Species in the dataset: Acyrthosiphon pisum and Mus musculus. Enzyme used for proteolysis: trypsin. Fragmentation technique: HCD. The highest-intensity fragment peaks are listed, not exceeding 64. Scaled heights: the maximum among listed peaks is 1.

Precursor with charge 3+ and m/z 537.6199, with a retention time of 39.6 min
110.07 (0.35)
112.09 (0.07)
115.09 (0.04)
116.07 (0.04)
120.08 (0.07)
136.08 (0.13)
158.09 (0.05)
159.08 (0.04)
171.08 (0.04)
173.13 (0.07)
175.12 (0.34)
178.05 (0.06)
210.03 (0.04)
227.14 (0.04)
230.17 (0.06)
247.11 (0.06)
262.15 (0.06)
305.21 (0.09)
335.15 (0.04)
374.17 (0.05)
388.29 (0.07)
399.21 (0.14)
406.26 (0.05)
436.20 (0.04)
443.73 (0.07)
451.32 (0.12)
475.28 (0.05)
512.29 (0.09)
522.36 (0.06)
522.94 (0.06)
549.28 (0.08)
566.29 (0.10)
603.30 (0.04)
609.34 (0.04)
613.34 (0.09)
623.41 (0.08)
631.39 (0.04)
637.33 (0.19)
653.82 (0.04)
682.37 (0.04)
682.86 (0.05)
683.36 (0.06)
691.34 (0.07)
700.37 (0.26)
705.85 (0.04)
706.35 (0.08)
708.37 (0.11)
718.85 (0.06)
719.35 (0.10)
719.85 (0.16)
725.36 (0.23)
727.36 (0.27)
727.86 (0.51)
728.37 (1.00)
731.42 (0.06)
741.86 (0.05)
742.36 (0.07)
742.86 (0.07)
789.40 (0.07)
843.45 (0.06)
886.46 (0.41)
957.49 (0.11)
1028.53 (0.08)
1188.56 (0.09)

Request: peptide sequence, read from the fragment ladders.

The precursor's neutral mass is 1609.838 Da, given m/z 537.6199 and charge 3+.

With water plus a proton (19.018) as the starting point, the y ladder from the C-terminus reads:
y1 175.12: +156.10 = R
y2 335.15: +160.03 = C(+57.02)
y3 436.20: +101.05 = T
y4 549.28: +113.08 = L/I
Last y -> MH+ (whole peptide): 1061.57 = an unresolved gap

b ladder (N-terminus first), start = proton (1.007):
b1 406.26: +405.25 = T with the terminal +304.21
b2 566.29: +160.03 = C(+57.02)
b3 637.33: +71.04 = A
b4 708.37: +71.04 = A

b 708.37 plus y 549.28 differs from the neutral mass plus two protons by 354.20 = an unresolved gap

Partial sequence: [TMTpro]-TC[Carbamidomethyl]AA(354.20 Da)LTC[Carbamidomethyl]R. L is written for L/I.

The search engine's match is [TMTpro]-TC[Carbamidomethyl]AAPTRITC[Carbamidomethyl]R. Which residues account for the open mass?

The gap of 354.20 is PTR, calculated 354.202.
The whole peptide comes to 1609.835 Da, against 1609.838 measured.

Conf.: 0.99
Peak annotations: 886.46 (y7-NH3+) | 175.12 (y1+) | 637.33 (b3+) | 708.37 (b4+) | 957.49 (y8-NH3+) | 566.29 (b2+) | 1188.56 (y10-NH3+) | 305.21 (cleaved tag) | 1028.53 (y9-NH3+) | 549.28 (y4+) | 112.09 (imm(R-NH3)) | 789.40 (y6-NH3+) | 443.73 (y7-NH3++) | 158.09 (y1-NH3+) | 406.26 (b1+) | 609.34 (a3+) | 603.30 (y10++) | 335.15 (y2+) | 436.20 (y3+)